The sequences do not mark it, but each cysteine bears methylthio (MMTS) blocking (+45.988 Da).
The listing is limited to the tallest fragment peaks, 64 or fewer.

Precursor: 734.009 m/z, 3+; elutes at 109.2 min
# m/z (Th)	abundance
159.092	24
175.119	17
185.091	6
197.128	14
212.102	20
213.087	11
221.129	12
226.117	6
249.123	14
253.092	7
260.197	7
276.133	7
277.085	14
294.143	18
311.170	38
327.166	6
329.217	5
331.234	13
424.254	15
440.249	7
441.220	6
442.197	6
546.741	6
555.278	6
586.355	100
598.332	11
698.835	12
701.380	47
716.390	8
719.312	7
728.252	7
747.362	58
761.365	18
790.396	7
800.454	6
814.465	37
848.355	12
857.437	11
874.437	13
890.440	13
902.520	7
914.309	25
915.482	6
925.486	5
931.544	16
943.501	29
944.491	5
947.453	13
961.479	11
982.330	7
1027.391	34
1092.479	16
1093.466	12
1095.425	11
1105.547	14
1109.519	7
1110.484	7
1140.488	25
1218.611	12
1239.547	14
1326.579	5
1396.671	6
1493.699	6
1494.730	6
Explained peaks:
260.197 → y2 +LK
331.234 → y3 +A
586.355 → y6 +PSA
701.380 → y7 +D
814.465 → y8 +I
943.501 → y9 +E
1239.547 → y11 +CM[+15.9949]
1326.579 → y12 +S
329.217 → b3 +KVT
761.365 → b7
874.437 → b8 +L
961.479 → b9 +S
1110.484 → b10 +C
925.486 → y9-H2O
1092.479 → b10-H2O
1093.466 → b10-NH3
546.741 → b10-H2O++
327.166 → internal PSAA
440.249 → internal PSAAL
Best candidate: KVTGM[+15.9949]NNLSCM[+15.9949]EIDPSAALK, very strong
Calculated mass: 2199.0044 Da
Matched intensity: 38%
Bonds covered: 11 of 19
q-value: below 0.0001
Protein: ATPase GET3 (GET3, Q12154)
Residues: 76-95
Species: Saccharomyces cerevisiae
Neutral mass: 2199.005 Da
Residues whose order the peaks leave open: K1-T3, G4-N7, P15-A17, L19-K20

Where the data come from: This sample is of Saccharomyces cerevisiae origin. The sample: material: whole cell lysate, affinity pulldown eluate; medium: YPD; time: mid-exponential phase. The digesting enzyme was trypsin. Spectra were acquired on Q Exactive.